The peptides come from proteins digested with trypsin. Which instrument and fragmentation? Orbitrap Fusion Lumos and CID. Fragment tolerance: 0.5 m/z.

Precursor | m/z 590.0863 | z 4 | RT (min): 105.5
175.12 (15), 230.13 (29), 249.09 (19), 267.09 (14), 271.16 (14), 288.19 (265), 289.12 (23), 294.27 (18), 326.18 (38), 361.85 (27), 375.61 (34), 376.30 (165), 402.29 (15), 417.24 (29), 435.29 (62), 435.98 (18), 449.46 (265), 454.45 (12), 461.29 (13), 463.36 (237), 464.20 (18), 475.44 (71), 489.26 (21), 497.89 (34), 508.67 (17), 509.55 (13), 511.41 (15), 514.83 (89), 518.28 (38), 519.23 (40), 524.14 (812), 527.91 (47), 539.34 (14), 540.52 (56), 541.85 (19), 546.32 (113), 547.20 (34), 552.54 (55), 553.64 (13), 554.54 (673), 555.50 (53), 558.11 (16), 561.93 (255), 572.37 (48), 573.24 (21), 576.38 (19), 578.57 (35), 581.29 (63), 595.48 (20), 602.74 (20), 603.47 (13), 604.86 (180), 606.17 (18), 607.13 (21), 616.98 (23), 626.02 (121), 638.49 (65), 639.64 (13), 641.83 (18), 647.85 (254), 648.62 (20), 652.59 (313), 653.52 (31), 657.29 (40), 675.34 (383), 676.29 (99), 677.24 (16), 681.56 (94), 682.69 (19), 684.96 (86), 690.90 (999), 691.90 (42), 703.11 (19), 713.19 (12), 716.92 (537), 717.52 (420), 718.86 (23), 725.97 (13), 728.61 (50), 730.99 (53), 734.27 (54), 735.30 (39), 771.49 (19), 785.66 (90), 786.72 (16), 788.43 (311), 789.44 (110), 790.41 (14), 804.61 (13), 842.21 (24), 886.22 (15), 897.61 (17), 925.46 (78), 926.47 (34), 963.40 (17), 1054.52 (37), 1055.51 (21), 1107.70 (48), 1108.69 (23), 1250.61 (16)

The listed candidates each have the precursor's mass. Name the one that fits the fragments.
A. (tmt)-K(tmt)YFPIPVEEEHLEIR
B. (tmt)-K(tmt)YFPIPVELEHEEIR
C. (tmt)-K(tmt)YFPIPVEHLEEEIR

(tmt)-K(tmt)YFPIPVEHLEEEIR, listed as C.

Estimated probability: 0.99
Assigned peaks:
| m/z | ion |
|---|---|
| 288.19 | y2 |
| 417.24 | y3 |
| 449.46 | b3^2 |
| 463.36 | y7^2 |
| 497.89 | b4^2 |
| 524.14 | b9^3 |
| 527.91 | y8^2 |
| 546.32 | y4 |
| 547.20 | y4 isotope |
| 554.54 | b5^2 |
| 561.93 | b10^3 |
| 604.86 | b11^3 |
| 626.02 | y10^2 |
| 647.85 | b12^3 |
| 652.59 | b7^2 |
| 657.29 | y5-18 |
| 675.34 | y5 |
| 676.29 | y5 isotope |
| 690.90 | b13^3 |
| 716.92 | b8^2 |
| 730.99 | y12^2 |
| 785.66 | b9^2 |
| 788.43 | y6 |
| 789.44 | y6 isotope |
| 842.21 | b10^2 |
| 925.46 | y7 |
| 926.47 | y7 isotope |
| 1054.52 | y8 |
| 1055.51 | y8 isotope |
| 1107.70 | b5 |
| 1108.69 | b5 isotope |
| 1250.61 | y10 |